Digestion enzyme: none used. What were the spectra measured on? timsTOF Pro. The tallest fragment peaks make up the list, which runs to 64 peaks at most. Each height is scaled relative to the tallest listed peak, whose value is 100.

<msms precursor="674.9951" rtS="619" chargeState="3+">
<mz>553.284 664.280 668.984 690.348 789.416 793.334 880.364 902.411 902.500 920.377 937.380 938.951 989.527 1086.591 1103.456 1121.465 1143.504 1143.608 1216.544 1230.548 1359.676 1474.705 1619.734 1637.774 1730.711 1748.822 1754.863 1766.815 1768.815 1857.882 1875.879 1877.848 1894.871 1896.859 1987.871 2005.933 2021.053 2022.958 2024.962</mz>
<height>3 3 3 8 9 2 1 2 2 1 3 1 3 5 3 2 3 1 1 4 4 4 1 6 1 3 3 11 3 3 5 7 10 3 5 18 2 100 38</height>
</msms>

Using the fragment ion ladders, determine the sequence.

Precursor (3+) at m/z 674.9951: neutral mass 2021.963 Da.

Reading from the C-terminal end, the y series starts at water plus a proton (19.018):
y ion 553.284: +534.266 = a gap (residues unknown)
y ion 690.348: +137.064 = H
y ion 789.416: +99.068 = V
y ion 902.500: +113.084 = L/I
y ion 989.527: +87.027 = S
y ion 1086.591: +97.064 = P
y ion 1143.608: +57.017 = G
y ion 1359.676: +216.068 = a mass that would fit D + T, or E + S
y ion 1474.705: +115.029 = D
y ion 1637.774: +163.069 = Y
y ion 1766.815: +129.041 = E
y ion 1894.871: +128.056 = Q
Step from the last y ion to MH+: 128.10 = K

Beginning at a proton (1.007), read the b ions from the N-terminus:
b ion 793.334: +792.327 = a gap (residues unknown)
b ion 880.364: +87.030 = S
b ion 937.380: +57.016 = G
b ion 1121.465: +184.085 = a mass that would fit P + S
b ion 1754.863: +633.398 = a gap (residues unknown)
b ion 1857.882: +103.019 = C
Remaining mass between the last b ion and MH+ - H2O: 147.08 = F

From b 793.334, y 1359.676 and the neutral mass: 129.03 = E
From b 1754.863, y 553.284 and the neutral mass: 284.17 = a mass that would fit Q + R

That gives KQEYDESGPSLVH(284.17 Da)CF; these steps do not settle the rest. Any L could be I.

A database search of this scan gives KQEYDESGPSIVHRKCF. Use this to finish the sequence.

284.17 Da is RK, whose residues add up to 284.196.
Total: 2021.963 Da calculated, 2021.963 Da from the precursor.

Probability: 99%
Fragment annotation: 553.284 (y4), 668.984 (p-H2O^3), 690.348 (y5), 789.416 (y6), 793.334 (b6), 880.364 (b7), 902.500 (y7), 937.380 (b8), 989.527 (y8), 1086.591 (y9), 1103.456 (b10-H2O), 1121.465 (b10), 1143.608 (y10), 1216.544 (b11-H2O), 1359.676 (y12), 1474.705 (y13), 1619.734 (y14-H2O), 1637.774 (y14), 1748.822 (y15-H2O), 1754.863 (b15), 1766.815 (y15), 1857.882 (b16), 1877.848 (y16-NH3), 1894.871 (y16), 2022.958 (p)